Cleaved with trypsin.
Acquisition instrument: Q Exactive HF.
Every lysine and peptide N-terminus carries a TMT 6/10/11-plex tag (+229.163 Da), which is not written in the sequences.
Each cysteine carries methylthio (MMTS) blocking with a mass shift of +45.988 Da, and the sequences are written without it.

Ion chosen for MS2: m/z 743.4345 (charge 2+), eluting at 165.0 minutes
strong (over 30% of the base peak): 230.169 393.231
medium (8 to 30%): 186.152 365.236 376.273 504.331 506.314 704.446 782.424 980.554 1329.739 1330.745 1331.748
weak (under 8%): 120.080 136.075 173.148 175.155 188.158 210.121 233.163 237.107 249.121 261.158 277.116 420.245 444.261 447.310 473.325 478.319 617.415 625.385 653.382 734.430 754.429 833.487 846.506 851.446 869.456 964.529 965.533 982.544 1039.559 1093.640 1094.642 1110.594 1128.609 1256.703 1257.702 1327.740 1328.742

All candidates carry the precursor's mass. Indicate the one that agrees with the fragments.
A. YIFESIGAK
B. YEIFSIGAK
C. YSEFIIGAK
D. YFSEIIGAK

A - YIFESIGAK. Matched b and y ions by option: 16 for A, 12 for B, 10 for C and 10 for D.

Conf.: near certain, 99%
Fragment assignments:
mz,ion
230.169,whole tag
393.231,b1
365.236,a1
506.314,b2
504.331,y3
980.554,y7
376.273,y1
782.424,b4
704.446,y5
653.382,b3
120.080,imm(F)
1094.642,y8 13C
869.456,b5
1093.640,y8
136.075,imm(Y)
833.487,y6
478.319,a2
447.310,y2
617.415,y4
982.544,b6
1110.594,b8
734.430,prec-H2O^2
625.385,a3
1039.559,b7
233.163,IF-CO internal
277.116,FE internal
249.121,FE-CO internal
851.446,b5-H2O
754.429,a4
261.158,IF internal
965.533,b6-H2O 13C
964.529,b6-H2O